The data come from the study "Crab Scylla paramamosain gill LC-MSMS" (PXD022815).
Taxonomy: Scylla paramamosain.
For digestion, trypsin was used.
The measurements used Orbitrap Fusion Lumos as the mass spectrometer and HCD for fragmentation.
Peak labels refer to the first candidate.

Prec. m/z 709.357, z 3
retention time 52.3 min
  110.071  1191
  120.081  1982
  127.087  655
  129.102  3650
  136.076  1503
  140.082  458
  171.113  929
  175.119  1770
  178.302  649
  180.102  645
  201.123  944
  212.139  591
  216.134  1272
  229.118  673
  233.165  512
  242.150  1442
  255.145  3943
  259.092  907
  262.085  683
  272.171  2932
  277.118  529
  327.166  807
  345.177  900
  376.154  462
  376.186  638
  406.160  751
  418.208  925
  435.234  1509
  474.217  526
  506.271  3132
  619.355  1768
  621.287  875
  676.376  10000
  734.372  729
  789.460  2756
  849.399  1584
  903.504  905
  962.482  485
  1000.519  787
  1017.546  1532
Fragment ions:
y1 +R	175.119
y2 +P	272.171
y3 +Y	435.234
y4 +A	506.271
y5 +L	619.355
y6 +G	676.376
y7 +L	789.460
y8 +N	903.504
y9 +N	1017.546
b2 +SK	216.134
b3 +E	345.177
b4 +E	474.217
b5 +F	621.287
b6 +I	734.372
b7 +D	849.399
b8 +L	962.482
y2-NH3	255.145
y3-NH3	418.208
y9-NH3	1000.519
b3-H2O	327.166
internal LG	171.113
internal ID-CO	201.123
internal ID	229.118
internal GLA	242.150
internal EE	259.092
internal M[Oxidation]N	262.085
internal EF	277.118
internal DLM[Oxidation]	376.154
internal FID	376.186
internal EEF	406.160
immonium F	120.081
immonium Y	136.076
Rank 1: SKEEFIDLM[Oxidation]NNLGLAYPR - secure, 99%
Modifications: oxidation on M9
Formula: C94H148N24O30S
Share of listed intensity explained: 86%
Backbone bonds with an ion: 16 of 17
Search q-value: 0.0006
Residues the ladder does not order: S1-K2